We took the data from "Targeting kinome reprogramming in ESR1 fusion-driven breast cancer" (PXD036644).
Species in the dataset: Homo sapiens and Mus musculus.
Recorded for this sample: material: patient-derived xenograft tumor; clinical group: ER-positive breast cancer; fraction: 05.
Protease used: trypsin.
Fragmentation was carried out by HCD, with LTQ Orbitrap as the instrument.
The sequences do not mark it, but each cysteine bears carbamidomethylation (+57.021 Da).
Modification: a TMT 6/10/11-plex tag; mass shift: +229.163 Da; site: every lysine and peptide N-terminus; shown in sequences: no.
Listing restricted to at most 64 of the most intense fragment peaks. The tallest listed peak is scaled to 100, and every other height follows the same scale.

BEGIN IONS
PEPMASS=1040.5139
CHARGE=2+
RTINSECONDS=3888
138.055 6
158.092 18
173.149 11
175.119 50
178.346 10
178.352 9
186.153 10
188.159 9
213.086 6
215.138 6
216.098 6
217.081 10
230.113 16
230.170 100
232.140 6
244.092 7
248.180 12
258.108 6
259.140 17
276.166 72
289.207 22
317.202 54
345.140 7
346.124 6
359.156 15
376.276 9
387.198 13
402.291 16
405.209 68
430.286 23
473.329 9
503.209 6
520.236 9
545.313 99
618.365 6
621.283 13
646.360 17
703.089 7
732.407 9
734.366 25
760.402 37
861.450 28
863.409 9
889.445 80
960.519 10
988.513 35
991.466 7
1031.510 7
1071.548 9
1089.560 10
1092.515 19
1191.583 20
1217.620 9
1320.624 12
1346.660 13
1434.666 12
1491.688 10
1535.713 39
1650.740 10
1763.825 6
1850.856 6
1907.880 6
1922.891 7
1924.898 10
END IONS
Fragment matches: 175.119 y1 | 276.166 y2 | 405.209 y3 | 520.236 y4 | 621.283 y5 | 734.366 y6 | 863.409 y7 | 991.466 y8 | 1092.515 y9 | 1191.583 y10 | 1320.624 y11 | 1434.666 y12 | 1535.713 y13 | 1650.740 y14 | 1763.825 y15 | 317.202 b1 | 430.286 b2 | 545.313 b3 | 646.360 b4 | 760.402 b5 | 889.445 b6 | 988.513 b7 | 1089.560 b8 | 1217.620 b9 | 1346.660 b10 | 158.092 y1-NH3 | 259.140 y2-NH3 | 387.198 y3-H2O | 503.209 y4-NH3 | 1071.548 b8-H2O | 289.207 a1 | 402.291 a2 | 618.365 a4 | 732.407 a5 | 861.450 a6 | 960.519 a7 | 1031.510 p-H2O 2+ | 215.138 internal IT | 216.098 internal TN | 217.081 internal DT | 230.113 internal TQ | 244.092 internal NE | 258.108 internal QE | 345.140 internal TNE | 346.124 internal TDE | 359.156 internal TQE | 230.170 whole tag
Top hit: SLDTNEVTQEITDETR (confidence 99%)
PTMs: only the fixed ones
Molecular formula: C82[13C]4H143N22[15N]O36
Error: -1.8 ppm
Intensity explained: 88%
Precursor neutral mass: 2079.013 Da
Residues whose order the peaks leave open: none